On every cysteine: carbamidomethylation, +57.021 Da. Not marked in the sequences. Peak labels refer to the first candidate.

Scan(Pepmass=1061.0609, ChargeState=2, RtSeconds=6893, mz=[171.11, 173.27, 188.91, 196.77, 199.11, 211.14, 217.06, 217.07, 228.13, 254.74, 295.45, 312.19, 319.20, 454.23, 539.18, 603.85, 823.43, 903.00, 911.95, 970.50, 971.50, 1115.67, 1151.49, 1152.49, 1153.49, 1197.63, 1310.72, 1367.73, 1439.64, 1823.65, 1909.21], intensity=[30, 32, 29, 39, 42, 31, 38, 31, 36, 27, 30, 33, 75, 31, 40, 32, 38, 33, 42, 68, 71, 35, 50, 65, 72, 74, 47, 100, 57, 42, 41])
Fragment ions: 171.11 b2; 319.20 y3; 823.43 y7; 970.50 y8; 971.50 y8+i; 1197.63 y10; 1310.72 y11; 1367.73 y12
Proposed peptides:
  LGINNNQGINIFNYQVATK - 0.90
Chemical formula: C94H149N27O29
Explained intensity: 36%
Protein: Ankyrin repeat and FYVE domain containing 1 (ankfy1, A0A8C4E7S8)
Order not fixed by the main ion series: L1-G2, I3-Q7, N10-I11, N13-V16, A17-K19

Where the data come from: The specimen is from Dicentrarchus labrax. Conditions of this sample: material: liver; time: 85 days of feeding. Proteins were digested with trypsin. The mass spectrometer was Q Exactive.